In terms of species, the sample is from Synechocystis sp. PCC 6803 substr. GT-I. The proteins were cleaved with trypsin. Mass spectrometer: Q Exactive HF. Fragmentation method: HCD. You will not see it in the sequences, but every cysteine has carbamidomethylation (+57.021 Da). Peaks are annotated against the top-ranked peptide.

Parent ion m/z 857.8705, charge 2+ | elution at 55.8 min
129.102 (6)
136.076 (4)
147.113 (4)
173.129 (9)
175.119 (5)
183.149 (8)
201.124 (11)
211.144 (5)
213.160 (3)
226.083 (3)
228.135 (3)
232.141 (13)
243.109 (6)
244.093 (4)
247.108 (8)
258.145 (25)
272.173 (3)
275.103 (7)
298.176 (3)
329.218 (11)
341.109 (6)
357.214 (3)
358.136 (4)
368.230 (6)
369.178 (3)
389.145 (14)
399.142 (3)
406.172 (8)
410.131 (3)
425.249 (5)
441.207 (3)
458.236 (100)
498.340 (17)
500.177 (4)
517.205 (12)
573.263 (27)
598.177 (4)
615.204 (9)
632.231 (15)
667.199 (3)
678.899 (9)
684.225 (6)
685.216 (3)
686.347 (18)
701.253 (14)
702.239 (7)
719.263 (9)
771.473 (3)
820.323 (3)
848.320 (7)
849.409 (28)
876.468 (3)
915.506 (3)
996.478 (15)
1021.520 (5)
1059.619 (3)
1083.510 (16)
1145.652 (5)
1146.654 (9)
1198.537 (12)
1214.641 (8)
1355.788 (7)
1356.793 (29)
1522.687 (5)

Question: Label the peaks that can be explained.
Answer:
Imm-Y	136.08
y1	175.12
y2	232.14
int. NQ	243.11
int. QD	244.09
a2	247.11
b2	275.10
int. NQD	358.14
b3	389.15
int. YNQ	406.17
y4-17	441.21
y4	458.24
b4-17	500.18
b4	517.21
y5	573.26
b5-17	615.20
b5	632.23
y6	686.35
b6-18	701.25
b6-17	702.24
b6	719.26
b7-18	848.32
y7	849.41
y8	996.48
y9	1083.51
y10	1198.54

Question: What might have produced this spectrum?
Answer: [-17.0265]-QYNQDSFYLDPEGR 99%

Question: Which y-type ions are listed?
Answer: y1, y2, y4, y5, y6, y7, y8, y9 and y10.

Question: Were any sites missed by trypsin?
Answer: It has none.

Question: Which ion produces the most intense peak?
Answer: The ion at m/z 458.236 is y4, corresponding to the last 4 residues (PEGR), charge 1+.